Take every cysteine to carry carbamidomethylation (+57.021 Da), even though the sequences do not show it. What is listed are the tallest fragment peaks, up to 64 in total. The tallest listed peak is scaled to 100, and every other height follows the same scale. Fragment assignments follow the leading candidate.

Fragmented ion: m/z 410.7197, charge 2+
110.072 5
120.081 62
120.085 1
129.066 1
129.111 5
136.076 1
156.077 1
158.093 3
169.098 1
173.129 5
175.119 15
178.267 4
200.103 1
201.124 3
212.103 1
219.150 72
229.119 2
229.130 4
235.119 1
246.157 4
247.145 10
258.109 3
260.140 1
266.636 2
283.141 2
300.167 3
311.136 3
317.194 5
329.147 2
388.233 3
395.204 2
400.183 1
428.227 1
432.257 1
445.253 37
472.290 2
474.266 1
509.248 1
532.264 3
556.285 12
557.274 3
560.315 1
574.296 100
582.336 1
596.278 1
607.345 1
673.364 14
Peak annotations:
mz,ion
175.12,y1
246.16,y2
317.19,y3
388.23,y4
445.25,y5
574.30,y6
673.36,y7
247.15,b2
158.09,y1-NH3
300.17,y3-NH3
428.23,y5-NH3
556.29,y6-H2O
557.27,b6-H2O
219.15,a2
129.07,int. GA
200.10,int. GAA
201.12,int. VE-CO
229.12,int. VE
258.11,int. EGA
329.15,int. EGAA
120.08,immonium F
Possible peptides:
1. FVEGAAAR (confidence 0.99)
Formula: C36H57N11O11; Precursor error: +1.2 ppm; Intensity explained: 87%; Cleavages seen: 7 of 7; From protein: Endopeptidase-related protein (RHE_CH00217, Q2KDP5); Location: 29-36; Observed mass: 819.425 Da

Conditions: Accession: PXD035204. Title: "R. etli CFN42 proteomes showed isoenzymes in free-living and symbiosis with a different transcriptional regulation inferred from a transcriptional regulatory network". Species: Rhizobium etli CFN 42. Conditions of this sample: strain: CFN42; material: free-living cells; setting: free-living culture; time: 6 h growth; medium: minimal medium with ammonium chloride and succinate. Digestion enzyme: trypsin. Mass spectrometer LTQ, fragmentation HCD.